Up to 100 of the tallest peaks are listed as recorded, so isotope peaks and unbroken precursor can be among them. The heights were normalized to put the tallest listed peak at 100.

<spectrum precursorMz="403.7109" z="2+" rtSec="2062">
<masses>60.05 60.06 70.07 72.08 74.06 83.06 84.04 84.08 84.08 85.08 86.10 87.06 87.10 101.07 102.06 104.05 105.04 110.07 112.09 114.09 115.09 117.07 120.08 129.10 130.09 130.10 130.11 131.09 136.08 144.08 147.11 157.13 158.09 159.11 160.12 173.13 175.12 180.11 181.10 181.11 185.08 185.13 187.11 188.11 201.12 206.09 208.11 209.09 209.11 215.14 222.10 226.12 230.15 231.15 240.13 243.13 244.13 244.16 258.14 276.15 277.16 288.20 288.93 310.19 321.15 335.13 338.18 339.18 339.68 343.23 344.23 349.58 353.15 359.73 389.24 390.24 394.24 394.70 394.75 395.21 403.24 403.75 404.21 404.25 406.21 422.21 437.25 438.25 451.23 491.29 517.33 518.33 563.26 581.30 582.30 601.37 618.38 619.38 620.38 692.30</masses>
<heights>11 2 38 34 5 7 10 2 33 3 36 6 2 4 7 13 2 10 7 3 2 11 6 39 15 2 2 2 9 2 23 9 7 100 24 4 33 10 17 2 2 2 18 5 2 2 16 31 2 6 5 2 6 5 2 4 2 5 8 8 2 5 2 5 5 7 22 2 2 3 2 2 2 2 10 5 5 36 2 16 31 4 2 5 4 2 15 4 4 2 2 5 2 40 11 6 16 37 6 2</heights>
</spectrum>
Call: QPGSVYR (almost certain, 99%)
Modifications: none
Molecular formula: C35H55N11O11
Precursor mass error: -1.2 ppm
Explained intensity: 36%
Bonds covered: 5 of 6
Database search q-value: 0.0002
Observed mass: 805.407 Da
Residues whose order the peaks leave open: G3-S4
Fragment matches: 60.05 is imm(S), 70.07 is imm(P), 72.08 is imm(V), 84.04 is imm(Q-NH3), 101.07 is a1, 112.09 is imm(R-NH3), 136.08 is imm(Y), 158.09 is y1-NH3, 175.12 is y1, 208.11 is b2-H2O, 209.09 is b2-NH3, 209.11 is b2-H2O isotope, 226.12 is b2, 244.13 is internal-GSV, 321.15 is y2-NH3, 338.18 is y2, 339.18 is y2 isotope, 339.68 is y6 2+, 353.15 is b4-NH3, 394.70 is prec-H2O 2+, 395.21 is prec-H2O 2+ isotope, 437.25 is y3, 438.25 is y3 isotope, 451.23 is b5-H2O, 581.30 is y5, 582.30 is y5 isotope

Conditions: Organisms in this study: Macaca mulatta and Rattus norvegicus. Conditions of this sample: material: dorsolateral prefrontal cortex; time: 15.5 years of age; age group: young; extract: heat-stable fraction, total lysate (unenriched). Protease used: trypsin. Instrument: Q Exactive.